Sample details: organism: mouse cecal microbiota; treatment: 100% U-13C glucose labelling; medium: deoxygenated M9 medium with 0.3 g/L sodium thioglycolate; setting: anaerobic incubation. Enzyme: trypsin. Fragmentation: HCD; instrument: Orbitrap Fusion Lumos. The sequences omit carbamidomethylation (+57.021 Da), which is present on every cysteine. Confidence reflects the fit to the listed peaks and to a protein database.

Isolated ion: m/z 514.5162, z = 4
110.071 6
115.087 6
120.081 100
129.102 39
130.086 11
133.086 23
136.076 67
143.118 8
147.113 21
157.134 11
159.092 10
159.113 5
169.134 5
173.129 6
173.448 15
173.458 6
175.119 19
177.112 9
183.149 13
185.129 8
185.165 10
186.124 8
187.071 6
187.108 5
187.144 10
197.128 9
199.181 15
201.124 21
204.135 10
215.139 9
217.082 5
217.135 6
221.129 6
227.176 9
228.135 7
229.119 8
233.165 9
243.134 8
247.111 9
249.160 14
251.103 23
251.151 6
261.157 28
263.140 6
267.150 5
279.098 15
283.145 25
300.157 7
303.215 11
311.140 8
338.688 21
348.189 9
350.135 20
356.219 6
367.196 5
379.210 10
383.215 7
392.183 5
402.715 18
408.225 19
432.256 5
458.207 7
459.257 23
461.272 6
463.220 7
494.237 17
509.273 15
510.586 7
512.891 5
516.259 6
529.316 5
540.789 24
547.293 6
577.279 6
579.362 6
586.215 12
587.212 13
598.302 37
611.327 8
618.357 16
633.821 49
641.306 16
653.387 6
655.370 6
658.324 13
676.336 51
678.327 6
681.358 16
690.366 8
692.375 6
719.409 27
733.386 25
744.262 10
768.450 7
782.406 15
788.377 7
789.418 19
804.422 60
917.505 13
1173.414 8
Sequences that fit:
  KMSLSEIADYIADSVEKR: secure, 99%
Calculated monoisotopic mass: 2054.0354 Da
Precursor error: +0.1 ppm
Intensity explained: 37%
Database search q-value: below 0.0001
Precursor neutral mass: 2054.036 Da
Residues whose order the peaks leave open: K1-S5, S14-V15
Peak labels: 175.119 y1, 303.215 y2, 432.256 y3, 618.357 y5, 733.386 y6, 367.196 y6^2, 804.422 y7, 402.715 y7^2, 917.505 y8, 459.257 y8^2, 540.789 y9^2, 598.302 y10^2, 633.821 y11^2, 690.366 y12^2, 547.293 b5, 676.336 b6, 789.418 b7, 681.358 y12-H2O^2, 658.324 b6-H2O, 300.157 IAD internal, 350.135 ADY internal, 392.183 DYI internal, 463.220 IADY internal, 136.076 immonium Y